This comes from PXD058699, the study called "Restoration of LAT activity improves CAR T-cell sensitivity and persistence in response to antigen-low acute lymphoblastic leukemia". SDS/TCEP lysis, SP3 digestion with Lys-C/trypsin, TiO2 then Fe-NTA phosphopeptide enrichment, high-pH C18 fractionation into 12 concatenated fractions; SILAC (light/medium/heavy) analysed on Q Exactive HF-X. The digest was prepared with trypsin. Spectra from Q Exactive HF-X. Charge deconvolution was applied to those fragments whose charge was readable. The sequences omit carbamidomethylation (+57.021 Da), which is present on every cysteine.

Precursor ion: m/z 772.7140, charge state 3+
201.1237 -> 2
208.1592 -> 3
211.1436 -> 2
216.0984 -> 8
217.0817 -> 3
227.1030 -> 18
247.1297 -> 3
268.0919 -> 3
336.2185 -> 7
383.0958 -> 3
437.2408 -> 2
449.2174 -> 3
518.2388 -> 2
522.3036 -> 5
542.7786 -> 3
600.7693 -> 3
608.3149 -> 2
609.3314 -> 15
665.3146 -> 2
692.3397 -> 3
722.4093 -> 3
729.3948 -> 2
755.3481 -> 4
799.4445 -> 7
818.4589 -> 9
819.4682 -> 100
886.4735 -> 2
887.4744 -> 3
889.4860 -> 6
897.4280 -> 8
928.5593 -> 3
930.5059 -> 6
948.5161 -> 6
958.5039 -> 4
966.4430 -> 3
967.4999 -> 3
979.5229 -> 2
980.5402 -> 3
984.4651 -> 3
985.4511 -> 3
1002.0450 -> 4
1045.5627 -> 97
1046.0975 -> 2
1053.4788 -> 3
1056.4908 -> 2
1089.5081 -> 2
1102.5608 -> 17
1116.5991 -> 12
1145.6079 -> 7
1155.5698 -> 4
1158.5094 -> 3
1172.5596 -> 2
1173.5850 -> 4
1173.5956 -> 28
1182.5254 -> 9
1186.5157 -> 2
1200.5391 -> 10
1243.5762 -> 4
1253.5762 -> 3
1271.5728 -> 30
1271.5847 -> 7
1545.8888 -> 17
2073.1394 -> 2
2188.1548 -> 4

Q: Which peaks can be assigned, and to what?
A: y2 +GK[+4.0251] = 208.16, y4 +GA = 336.22, y5 +W = 522.30, y6 +S = 609.33, y7 +L = 722.41, y8 +P = 819.47, y9 +E = 948.52, y10 +P = 1045.56, y11 +A = 1116.60, b2 +SQ = 216.10, b3 +S[+79.9663] = 383.10, b6 +PIR[+6.0201] = 755.35, b8 +AA = 897.43, b8++ = 449.22, b9 +S = 984.47, b11 +SE = 1200.54, b11++ = 600.77, b12 +A = 1271.57, y9-H2O = 930.51, y20-H3PO4++ = 1002.05, b8-H3PO4 = 799.44, b9-H3PO4 = 886.47, b9-H2O = 966.44, b10-H2O = 1053.48, b11-H3PO4 = 1102.56, b11-H2O = 1182.53, b12-H3PO4 = 1173.60, b12-H2O = 1253.58, a12 = 1243.58, internal LS = 201.12, internal PI = 211.14, internal SE = 217.08, internal PE = 227.10, internal PEPL = 437.24, b9-H3PO4 iso1 = 887.47

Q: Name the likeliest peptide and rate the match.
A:
1. SQS[+79.9663]PIR[+6.0201]AASSEAPEPLSWGAGK[+4.0251]	confident, 99%

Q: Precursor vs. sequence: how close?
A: Taking 772.7137 as the calculated m/z, the error equals +0.4 ppm.

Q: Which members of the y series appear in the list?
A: y2, y4, y5, y6, y7, y8, y9, y10 and y11.